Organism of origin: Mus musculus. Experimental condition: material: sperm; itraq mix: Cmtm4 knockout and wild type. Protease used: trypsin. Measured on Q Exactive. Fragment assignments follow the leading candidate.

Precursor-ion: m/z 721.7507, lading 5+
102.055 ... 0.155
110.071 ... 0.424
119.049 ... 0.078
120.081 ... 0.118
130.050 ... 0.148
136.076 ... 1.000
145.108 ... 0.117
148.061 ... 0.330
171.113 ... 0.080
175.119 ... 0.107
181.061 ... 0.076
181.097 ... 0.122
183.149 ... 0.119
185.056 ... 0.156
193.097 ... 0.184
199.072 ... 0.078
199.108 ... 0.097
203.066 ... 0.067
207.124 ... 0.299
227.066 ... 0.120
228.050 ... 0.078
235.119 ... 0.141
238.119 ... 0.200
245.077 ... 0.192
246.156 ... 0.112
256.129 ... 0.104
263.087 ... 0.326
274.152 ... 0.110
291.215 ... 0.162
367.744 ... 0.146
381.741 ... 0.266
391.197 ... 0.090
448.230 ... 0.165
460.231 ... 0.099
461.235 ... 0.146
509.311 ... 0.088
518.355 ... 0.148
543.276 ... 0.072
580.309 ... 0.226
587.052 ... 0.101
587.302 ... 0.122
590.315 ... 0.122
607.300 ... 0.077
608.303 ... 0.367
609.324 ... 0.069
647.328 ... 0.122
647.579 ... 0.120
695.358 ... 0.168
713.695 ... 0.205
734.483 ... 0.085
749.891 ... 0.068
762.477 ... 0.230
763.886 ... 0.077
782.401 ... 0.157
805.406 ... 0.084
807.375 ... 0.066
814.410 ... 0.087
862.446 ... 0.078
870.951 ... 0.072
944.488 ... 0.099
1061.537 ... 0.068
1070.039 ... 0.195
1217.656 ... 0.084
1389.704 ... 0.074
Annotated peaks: 148.061 y1 +E; 263.087 y2 +D; 246.156 b1 +(itraq4)-T; 518.355 b2 +K(itraq4); 762.477 b4 +PF; 381.741 b4++; 1217.656 b8; 609.324 b8++; 862.446 b20+++; 130.050 y1-H2O; 245.077 y2-H2O; 805.406 b12-NH3++; 1389.704 b22-NH3++; 734.483 a4; 238.119 int PTG-H2O; 256.129 int PTG; 448.230 int NPHV; 102.055 E immonium; 110.071 H immonium; 120.081 F immonium; 136.076 Y immonium; 145.108 tag ion
Peptide call: (itraq4)-TK(itraq4)PFPWGDGNHTLFHNPHVNPLPTGYEDE (90%)
Mods: an iTRAQ 4-plex tag on the N-terminus and an iTRAQ 4-plex tag on K2
Molecular formula: C160[13C]6H234N42[15N]2O47
Calculated monoisotopic mass: 3603.7415 Da
Error: -6.8 ppm
Explained intensity: 46%
Bond coverage: 7 of 28
Source protein: Cytochrome c oxidase subunit 6A1, mitochondrial (Cox6a1, P43024)
Protein's organism: Mus musculus
Observed mass: 3603.717 Da
Order not fixed by the main ion series: P3-F4, P5-D8, G9-N20, P21-E27